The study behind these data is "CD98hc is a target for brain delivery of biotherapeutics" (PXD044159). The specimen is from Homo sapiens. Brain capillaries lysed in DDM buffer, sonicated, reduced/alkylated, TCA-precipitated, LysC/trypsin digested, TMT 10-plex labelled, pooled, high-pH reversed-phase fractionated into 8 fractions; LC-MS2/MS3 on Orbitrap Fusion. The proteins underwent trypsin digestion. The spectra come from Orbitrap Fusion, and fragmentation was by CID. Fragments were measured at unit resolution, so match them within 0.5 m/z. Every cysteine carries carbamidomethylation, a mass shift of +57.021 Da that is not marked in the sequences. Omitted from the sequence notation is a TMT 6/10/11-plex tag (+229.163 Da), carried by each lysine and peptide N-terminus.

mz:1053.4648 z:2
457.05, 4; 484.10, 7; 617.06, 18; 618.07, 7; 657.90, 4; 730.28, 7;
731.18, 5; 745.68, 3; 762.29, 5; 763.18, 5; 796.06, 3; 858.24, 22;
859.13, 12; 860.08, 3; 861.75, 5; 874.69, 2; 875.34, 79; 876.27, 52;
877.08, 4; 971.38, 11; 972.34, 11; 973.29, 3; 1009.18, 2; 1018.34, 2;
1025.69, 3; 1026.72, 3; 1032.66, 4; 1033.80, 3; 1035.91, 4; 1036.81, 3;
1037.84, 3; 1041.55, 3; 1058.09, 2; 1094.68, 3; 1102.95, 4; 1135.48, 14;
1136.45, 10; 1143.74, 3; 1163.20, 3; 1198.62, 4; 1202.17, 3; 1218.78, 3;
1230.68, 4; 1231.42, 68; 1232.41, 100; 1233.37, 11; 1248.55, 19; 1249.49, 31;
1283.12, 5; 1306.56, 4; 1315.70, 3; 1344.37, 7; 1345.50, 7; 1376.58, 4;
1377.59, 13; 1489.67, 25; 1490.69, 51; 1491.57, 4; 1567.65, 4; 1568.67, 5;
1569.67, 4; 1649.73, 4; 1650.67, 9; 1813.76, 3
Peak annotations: y3 +YCD = 457.05; y4 +C = 617.06; y5 +I = 730.28; y7 +GA = 858.24; y8 +L = 971.38; y10 +PY = 1231.42; b5 = 762.29; b6 +L = 875.34; b7 +P = 972.34; b8 +Y = 1135.48; b9 +L = 1248.55; b11 +GA = 1376.58; b12 +I = 1489.67; b13 +C = 1649.73; b9-18 = 1230.68; y4 isotope = 618.07; y7 isotope = 859.13; b6 isotope = 876.27; b7 isotope = 973.29; b8 isotope = 1136.45
Candidate peptides:
* ADDCALPYLGAICYCD (0.99)
Backbone bonds with an ion: 8 of 15; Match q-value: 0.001; Protein's organism: Homo sapiens; Observed mass: 2104.915 Da